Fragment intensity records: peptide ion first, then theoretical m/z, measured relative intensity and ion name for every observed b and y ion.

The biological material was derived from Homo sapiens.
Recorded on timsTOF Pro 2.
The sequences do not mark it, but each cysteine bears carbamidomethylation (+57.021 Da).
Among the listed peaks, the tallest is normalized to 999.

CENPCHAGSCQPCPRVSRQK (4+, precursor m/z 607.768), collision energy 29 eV
290.0805 / 801 b2
404.1234 / 327 b3
435.1551 / 999 b7++
435.7670 / 617 y7++
518.3045 / 55 y4
564.3088 / 641 y9++
628.3380 / 493 y10++
651.2264 / 401 b11++
661.2068 / 574 b5
780.3801 / 210 y13++
815.8987 / 574 y14++
884.4281 / 814 y15++

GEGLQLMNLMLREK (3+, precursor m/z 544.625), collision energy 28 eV
244.0928 / 33 b3
338.6942 / 258 y5++
395.2362 / 167 y6++
452.2577 / 98 y7++
517.7779 / 246 y8++
545.3406 / 209 y4
574.3199 / 71 y9++
598.3195 / 142 b6
638.3492 / 157 y10++
676.3810 / 194 y5
678.8600 / 72 b12++
694.8912 / 121 y11++
723.4020 / 999 y12++
789.4651 / 92 y6
903.5081 / 122 y7
956.4870 / 119 b9
1034.5486 / 214 y8
1147.6326 / 90 y9

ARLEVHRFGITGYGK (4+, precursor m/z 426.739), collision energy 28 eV
228.1455 / 415 b2
285.1739 / 45 b5++
341.2296 / 262 b3
367.1976 / 288 y3
424.2191 / 183 y4
431.7539 / 999 b7++
470.2722 / 337 b4
499.7745 / 352 y9++
505.2881 / 370 b8++
525.2667 / 303 y5
533.7989 / 441 b9++
568.3040 / 333 y10++
569.3406 / 460 b5
590.3409 / 486 b10++
617.8382 / 322 y11++
669.3755 / 509 b12++
695.3723 / 307 y7
706.3995 / 404 b6
779.4178 / 340 b14++
816.9521 / 333 y14++
842.4407 / 221 y8
998.5418 / 183 y9
1009.5690 / 247 b8

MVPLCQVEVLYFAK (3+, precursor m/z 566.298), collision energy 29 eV
365.2183 / 612 y3
528.2817 / 812 y4
601.2836 / 431 b5
641.3657 / 668 y5
729.3422 / 475 b6
733.8892 / 624 y12++
740.4341 / 631 y6
783.4235 / 431 y13++
828.4106 / 343 b7
869.4767 / 999 y7
957.4532 / 518 b8
968.5452 / 387 y8
1096.6038 / 506 y9
1256.6344 / 56 y10

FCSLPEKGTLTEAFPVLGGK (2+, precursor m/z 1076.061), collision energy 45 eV
261.1557 / 999 y3
508.2224 / 763 b4
570.3610 / 802 y6
1020.4819 / 771 b9
1234.6136 / 582 b11
1289.7100 / 834 y13
1434.6934 / 614 b13
1581.7617 / 102 b14
1643.9003 / 417 y16

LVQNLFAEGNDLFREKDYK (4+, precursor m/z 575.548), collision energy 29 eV
310.1761 / 199 y2
341.2183 / 284 b3
425.2031 / 260 y3
455.2613 / 185 b4
493.2587 / 326 y7++
549.8007 / 313 y8++
553.2980 / 326 y4
568.3453 / 435 b5
607.3142 / 382 y9++
664.3357 / 239 y10++
692.8464 / 273 y11++
715.4138 / 77 b6
757.3677 / 371 y12++
786.4509 / 384 b7
792.8863 / 999 y13++
838.4418 / 289 y6
866.4205 / 329 y14++
922.9625 / 342 y15++
979.9839 / 337 y16++

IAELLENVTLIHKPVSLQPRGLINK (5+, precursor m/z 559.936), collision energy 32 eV
244.1656 / 696 y4++
314.1711 / 365 b3
427.2551 / 579 b4
544.3453 / 365 y5
661.4012 / 723 y12++
725.4487 / 420 y13++
783.4247 / 999 b7
793.9781 / 696 y14++
797.4992 / 599 y7
957.5860 / 641 y17++
1125.6738 / 523 y10
1224.7423 / 544 y11
1321.7950 / 572 y12

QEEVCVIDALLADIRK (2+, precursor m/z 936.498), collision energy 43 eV
602.3621 / 999 y5
745.3185 / 94 b6
858.4026 / 304 b7
899.5673 / 72 y8
973.4295 / 630 b8
1014.5942 / 405 y9
1044.4667 / 543 b9
1127.6783 / 369 y10
1226.7467 / 72 y11
1386.7773 / 572 y12

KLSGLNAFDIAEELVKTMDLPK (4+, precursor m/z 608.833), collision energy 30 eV
307.1870 / 62 b6++
357.2496 / 732 y3
386.2398 / 630 b4
499.3239 / 637 b5
587.3311 / 622 y10++
603.3171 / 376 y5
613.3668 / 807 b6
651.8523 / 630 y11++
684.4039 / 999 b7
687.3708 / 917 y12++
704.3647 / 383 y6
743.9129 / 493 y13++
801.4264 / 725 y14++
831.4723 / 390 b8
832.4597 / 253 y7
910.4791 / 513 y16++
931.5281 / 554 y8
946.4993 / 417 b9
1044.6122 / 410 y9
1173.6548 / 390 y10

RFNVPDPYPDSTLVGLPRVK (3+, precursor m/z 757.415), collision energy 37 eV
304.1768 / 350 b2
365.1876 / 513 b6++
384.7581 / 479 y7++
402.2823 / 71 y3
413.7140 / 462 b7++
418.2197 / 438 b3
495.2456 / 418 b8++
499.3351 / 489 y4
517.2881 / 394 b4
535.3400 / 452 y10++
592.8535 / 347 y11++
601.2855 / 466 b10++
612.4191 / 374 y5
641.3799 / 306 y12++
669.4406 / 724 y6
729.3679 / 999 b6
751.8674 / 221 b13++
768.5090 / 333 y7
771.4379 / 330 y14++
801.4016 / 306 b14++
826.4206 / 530 b7
829.9123 / 258 b15++
877.4778 / 269 y16++
881.5931 / 245 y8
927.0120 / 296 y17++
982.6408 / 241 y9
989.4839 / 425 b8
1069.6729 / 353 y10
1184.6997 / 48 y11
1281.7526 / 272 y12
1502.7274 / 190 b13

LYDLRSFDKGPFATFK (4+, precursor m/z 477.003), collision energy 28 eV
294.1812 / 512 y2
355.6972 / 448 y6++
384.2080 / 999 y7++
448.2372 / 403 b7++
448.2554 / 730 y8++
466.2660 / 474 y4
598.3090 / 666 b10++
613.3344 / 237 y5
710.3872 / 512 y6
748.3988 / 525 b6
757.4117 / 813 y13++
767.4086 / 621 y7